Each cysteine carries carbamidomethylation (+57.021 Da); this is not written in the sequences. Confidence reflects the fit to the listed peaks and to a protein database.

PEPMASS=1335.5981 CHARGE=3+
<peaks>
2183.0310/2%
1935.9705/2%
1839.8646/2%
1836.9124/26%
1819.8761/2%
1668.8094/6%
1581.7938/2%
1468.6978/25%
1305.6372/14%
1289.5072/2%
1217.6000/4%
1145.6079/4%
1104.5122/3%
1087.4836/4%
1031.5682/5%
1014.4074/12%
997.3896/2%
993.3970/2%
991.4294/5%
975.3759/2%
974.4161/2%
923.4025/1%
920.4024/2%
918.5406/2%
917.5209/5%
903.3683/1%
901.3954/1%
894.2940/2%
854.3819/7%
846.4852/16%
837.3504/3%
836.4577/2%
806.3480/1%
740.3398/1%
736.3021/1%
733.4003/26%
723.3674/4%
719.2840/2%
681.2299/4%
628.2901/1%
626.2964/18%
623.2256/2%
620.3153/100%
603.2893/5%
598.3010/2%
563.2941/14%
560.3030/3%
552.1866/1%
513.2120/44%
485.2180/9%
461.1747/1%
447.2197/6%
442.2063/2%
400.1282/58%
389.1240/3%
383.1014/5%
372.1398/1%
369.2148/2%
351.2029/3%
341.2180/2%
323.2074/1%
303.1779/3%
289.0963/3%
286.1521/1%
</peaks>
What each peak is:
ion	m/z
y5	620.3153
b3	400.1282
b4	513.2120
y6	733.4003
y16	1836.9124
y12	1468.6978
b5	626.2964
y7	846.4852
y11	1305.6372
y4	563.2941
b8	1014.4074
a4	485.2180
b7	854.3819
y14	1668.8094
b3-NH3	383.1014
y5-NH3	603.2893
y8	917.5209
y9	1031.5682
y10	1145.6079
NNC internal	389.1240
b2	289.0963
b7-NH3	837.3504
y2	303.1779
LIN internal	341.2180
y13	1581.7938
y17	1935.9705
b8-NH3	997.3896
PASI internal	369.2148
y19	2183.0310
a5	598.3010
y16-NH3	1819.8761
NNCY internal	552.1866
y2-NH3	286.1521
b6	740.3398
Hits:
1. CQQ(-17.03)LINNCYESGSVWSCVPASIYCNNALIGPYQR (moderate)

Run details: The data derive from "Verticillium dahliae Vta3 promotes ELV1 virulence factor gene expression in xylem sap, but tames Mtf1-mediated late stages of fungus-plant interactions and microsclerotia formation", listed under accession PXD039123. The sample was obtained from Verticillium dahliae JR2. Sample conditions: strain: JR2; material: mycelium; medium: potato dextrose medium; time: 5 days growth; extract: GFP-Trap pull-down eluate. Digestion enzyme: trypsin. Spectra were acquired on Q Exactive HF. Note that fragments of known charge are reported as if singly charged.